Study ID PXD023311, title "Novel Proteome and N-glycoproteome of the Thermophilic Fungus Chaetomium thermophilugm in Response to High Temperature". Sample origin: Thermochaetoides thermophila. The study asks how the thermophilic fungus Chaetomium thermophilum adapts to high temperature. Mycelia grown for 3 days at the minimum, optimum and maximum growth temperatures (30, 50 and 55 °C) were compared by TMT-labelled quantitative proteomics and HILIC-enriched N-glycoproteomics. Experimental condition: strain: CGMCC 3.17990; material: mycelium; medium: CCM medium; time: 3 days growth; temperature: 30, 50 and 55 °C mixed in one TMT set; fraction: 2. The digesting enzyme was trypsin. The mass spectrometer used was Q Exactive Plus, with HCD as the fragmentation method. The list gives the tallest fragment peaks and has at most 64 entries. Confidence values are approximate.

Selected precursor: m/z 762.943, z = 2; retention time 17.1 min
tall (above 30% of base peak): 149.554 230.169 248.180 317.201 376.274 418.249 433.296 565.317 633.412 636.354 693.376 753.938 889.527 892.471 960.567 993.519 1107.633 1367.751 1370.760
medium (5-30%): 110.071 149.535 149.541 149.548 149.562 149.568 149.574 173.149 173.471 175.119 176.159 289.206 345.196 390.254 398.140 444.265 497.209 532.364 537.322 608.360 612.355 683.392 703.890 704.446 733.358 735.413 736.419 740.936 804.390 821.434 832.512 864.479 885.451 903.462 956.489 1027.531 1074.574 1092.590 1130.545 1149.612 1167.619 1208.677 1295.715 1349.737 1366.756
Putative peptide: [+229.1629]-STFAGAGATVGK[+229.1629]
Reliability: confident
Mods: a TMT 6/10/11-plex tag on the N-terminus and a TMT 6/10/11-plex tag on K12; Theoretical neutral mass: 1523.8713 Da; Matched intensity: 55%; Observed mass: 1523.871 Da
Peak annotations: 230.169 tag ion, 289.206 a(1), 317.201 b(1), 376.274 y(1), 390.254 a(2), 418.249 b(2), 433.296 y(2), 532.364 y(3), 537.322 a(3), 565.317 b(3), 608.360 a(4), 633.412 y(4), 636.354 b(4), 693.376 b(5), 704.446 y(5), 753.938 prec-H2O²⁺, 821.434 b(7), 832.512 y(7), 864.479 a(8), 889.527 y(8), 892.471 b(8), 960.567 y(9), 993.519 b(9), 1074.574 b(10)-H2O, 1092.590 b(10), 1107.633 y(10), 1149.612 b(11), 1208.677 y(11)